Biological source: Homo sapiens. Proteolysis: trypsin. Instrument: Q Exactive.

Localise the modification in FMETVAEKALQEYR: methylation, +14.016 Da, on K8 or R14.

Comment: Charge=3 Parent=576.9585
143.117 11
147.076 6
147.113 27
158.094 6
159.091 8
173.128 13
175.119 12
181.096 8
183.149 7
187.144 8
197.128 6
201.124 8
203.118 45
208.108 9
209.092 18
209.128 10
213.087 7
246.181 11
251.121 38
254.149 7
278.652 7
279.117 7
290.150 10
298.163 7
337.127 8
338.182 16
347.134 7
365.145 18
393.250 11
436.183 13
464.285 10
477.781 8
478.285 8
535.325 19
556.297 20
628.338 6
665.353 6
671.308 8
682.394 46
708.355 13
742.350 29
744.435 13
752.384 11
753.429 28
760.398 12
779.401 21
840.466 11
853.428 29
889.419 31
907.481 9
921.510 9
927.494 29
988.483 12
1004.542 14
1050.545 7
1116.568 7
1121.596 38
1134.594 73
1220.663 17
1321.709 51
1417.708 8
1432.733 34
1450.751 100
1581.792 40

The fragment evidence, y2 at 338.182, y6 at 779.401 and b10 at 1134.594, agrees with K8 but not with R14. FMETVAEK[+14.0157]ALQEYR, with K8 as the site.

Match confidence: 0.90
Fragment assignments: 158.094 -> y1-NH3, 173.128 -> int. TV-CO, 175.119 -> y1, 201.124 -> int. TV, 251.121 -> a2, 279.117 -> b2, 338.182 -> y2, 779.401 -> y6, 921.510 -> y7, 1050.545 -> y8, 1116.568 -> b10-H2O, 1121.596 -> y9, 1134.594 -> b10, 1220.663 -> y10, 1321.709 -> y11, 1432.733 -> y12-H2O, 1450.751 -> y12, 1581.792 -> y13